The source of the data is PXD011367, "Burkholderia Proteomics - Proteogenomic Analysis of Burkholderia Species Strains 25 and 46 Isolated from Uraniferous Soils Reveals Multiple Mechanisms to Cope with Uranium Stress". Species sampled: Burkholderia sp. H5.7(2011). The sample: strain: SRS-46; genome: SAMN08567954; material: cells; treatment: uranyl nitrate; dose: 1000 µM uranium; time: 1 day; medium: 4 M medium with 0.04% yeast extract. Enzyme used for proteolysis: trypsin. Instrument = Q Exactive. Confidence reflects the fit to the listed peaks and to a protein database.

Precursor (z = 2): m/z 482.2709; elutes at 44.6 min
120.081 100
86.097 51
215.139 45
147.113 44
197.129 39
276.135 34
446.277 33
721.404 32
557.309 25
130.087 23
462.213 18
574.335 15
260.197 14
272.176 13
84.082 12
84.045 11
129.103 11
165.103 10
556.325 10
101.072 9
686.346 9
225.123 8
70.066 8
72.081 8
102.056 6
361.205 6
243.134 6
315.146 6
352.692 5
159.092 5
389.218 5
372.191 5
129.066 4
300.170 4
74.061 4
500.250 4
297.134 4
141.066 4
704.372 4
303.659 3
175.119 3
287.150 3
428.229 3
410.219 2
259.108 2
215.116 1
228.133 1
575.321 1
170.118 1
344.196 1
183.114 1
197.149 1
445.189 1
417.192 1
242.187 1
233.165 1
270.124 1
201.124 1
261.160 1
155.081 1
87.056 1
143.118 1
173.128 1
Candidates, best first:
#1 ELFQWIK (near certain, 98%)
Intensity explained: 83%
Cleavages seen: 5 of 6
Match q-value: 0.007
Fragment ions:
m/z 147.113: y1
m/z 260.197: y2
m/z 446.277: y3
m/z 574.335: y4
m/z 721.404: y5
m/z 361.205: y5++
m/z 243.134: b2
m/z 129.103: y1-H2O
m/z 130.087: y1-NH3
m/z 242.187: y2-H2O
m/z 556.325: y4-H2O
m/z 557.309: y4-NH3
m/z 704.372: y5-NH3
m/z 352.692: y5-NH3++
m/z 225.123: b2-H2O
m/z 372.191: b3-H2O
m/z 500.250: b4-H2O
m/z 102.056: a1
m/z 215.139: a2
m/z 233.165: internal LF-CO
m/z 261.160: internal LF
m/z 272.176: internal WI-CO
m/z 276.135: internal FQ
m/z 287.150: internal QW-CO
m/z 300.170: internal WI
m/z 315.146: internal QW
m/z 389.218: internal LFQ
m/z 428.229: internal QWI
m/z 462.213: internal FQW
m/z 84.045: imm(E-H2O)
m/z 84.082: imm(K-NH3)
m/z 86.097: imm(L/I)
m/z 101.072: imm(Q)
m/z 120.081: imm(F)
m/z 159.092: imm(W)